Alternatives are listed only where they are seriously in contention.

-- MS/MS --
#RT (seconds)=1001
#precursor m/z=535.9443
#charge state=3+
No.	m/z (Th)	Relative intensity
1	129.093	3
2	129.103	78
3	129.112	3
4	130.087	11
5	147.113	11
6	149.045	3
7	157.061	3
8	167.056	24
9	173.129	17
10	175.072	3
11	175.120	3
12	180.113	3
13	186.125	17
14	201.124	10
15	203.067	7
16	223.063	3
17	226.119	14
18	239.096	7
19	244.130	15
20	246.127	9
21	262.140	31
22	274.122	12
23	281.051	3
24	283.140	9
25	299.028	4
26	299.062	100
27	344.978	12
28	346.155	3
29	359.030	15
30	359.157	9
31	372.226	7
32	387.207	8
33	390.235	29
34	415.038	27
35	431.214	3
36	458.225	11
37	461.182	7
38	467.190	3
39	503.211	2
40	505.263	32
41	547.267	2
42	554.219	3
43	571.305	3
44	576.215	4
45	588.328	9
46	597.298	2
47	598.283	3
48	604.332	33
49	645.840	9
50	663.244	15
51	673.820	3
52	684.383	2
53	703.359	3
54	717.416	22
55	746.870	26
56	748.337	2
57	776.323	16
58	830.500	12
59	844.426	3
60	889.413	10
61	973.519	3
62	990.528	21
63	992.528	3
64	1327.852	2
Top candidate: ISDDGKC[Carbamidomethyl]IIVDKDK [near certain]
Formula: C67H116N18O25S; Theoretical neutral mass: 1604.8080 Da; Precursor error: +1.9 ppm; Backbone bonds with an ion: 12 of 13; Protein: Cofilin-2 (COF2, B9ELX6); Location: 38-51; Neutral mass: 1604.811 Da; Residues the ladder does not order: G5-K6
Matched peaks: 129.103 is y1-H2O, 130.087 is y1-NH3, 147.113 is y1, 173.129 is a2, 175.072 is int. SD-CO, 186.125 is int. GK, 201.124 is b2, 203.067 is int. SD, 244.130 is y2-H2O, 246.127 is int. C[Carbamidomethyl]I-CO, 262.140 is y2, 274.122 is int. C[Carbamidomethyl]I, 346.155 is int. GKC[Carbamidomethyl], 359.157 is int. DKD, 372.226 is y3-H2O, 387.207 is int. C[Carbamidomethyl]II, 390.235 is y3, 458.225 is int. VDKD, 461.182 is int. DGKC[Carbamidomethyl], 505.263 is y4, 588.328 is y10(2+), 598.283 is b6-H2O, 604.332 is y5, 645.840 is y11(2+), 703.359 is y12(2+), 717.416 is y6, 746.870 is y13(2+), 776.323 is b7, 830.500 is y7, 889.413 is b8, 990.528 is y8

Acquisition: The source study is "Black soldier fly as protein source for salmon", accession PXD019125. Organism(s): Salmo salar. Skin mucus soluble protein (20 µg in PBS, pH 8 with ammonium bicarbonate) digested with trypsin overnight; nanoLC (Ultimate 3000) coupled to Q Exactive LC-MS/MS; MaxQuant label-free (MaxLFQ) quantification against salmon proteome. Experimental condition: material: skin mucus; time: 7 weeks of feeding. Digest: trypsin. The spectra come from Q Exactive, and fragmentation was by HCD.